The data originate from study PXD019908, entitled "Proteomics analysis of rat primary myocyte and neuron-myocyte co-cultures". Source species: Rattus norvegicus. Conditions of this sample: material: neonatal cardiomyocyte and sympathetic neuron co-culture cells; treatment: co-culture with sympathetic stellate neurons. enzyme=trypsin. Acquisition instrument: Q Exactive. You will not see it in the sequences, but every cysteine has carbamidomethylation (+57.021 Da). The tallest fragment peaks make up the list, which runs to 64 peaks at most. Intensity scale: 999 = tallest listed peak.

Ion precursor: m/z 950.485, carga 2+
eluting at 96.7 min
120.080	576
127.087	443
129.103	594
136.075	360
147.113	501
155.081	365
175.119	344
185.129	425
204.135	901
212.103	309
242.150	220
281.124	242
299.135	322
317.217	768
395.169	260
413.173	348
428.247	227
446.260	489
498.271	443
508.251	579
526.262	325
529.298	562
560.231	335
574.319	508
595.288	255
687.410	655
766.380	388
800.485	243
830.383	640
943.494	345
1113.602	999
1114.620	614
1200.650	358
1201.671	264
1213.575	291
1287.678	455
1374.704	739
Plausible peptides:
- GPGSGGLSSSPSEILQELGK - almost certain, 99%
Molecular formula: C80H134N22O31 | Cleavages seen: 15 of 19 | Protein match: Glutaminase kidney isoform, mitochondrial (Gls, P13264) | Position in protein: 66-85 | Order not shown by the fragments: G1-P2, P11-E13
Ion assignments: 127.087: a2, 129.103: y1-H2O, 147.113: y1, 155.081: b2, 204.135: y2, 212.103: b3, 242.150: internal LQ, 281.124: b4-H2O, 299.135: b4, 317.217: y3, 395.169: b6-H2O, 413.173: b6, 428.247: y4-H2O, 446.260: y4, 508.251: b7-H2O, 526.262: b7, 574.319: y5, 595.288: b8-H2O, 687.410: y6, 800.485: y7, 1113.602: y10, 1200.650: y11, 1213.575: b14, 1287.678: y12, 1374.704: y13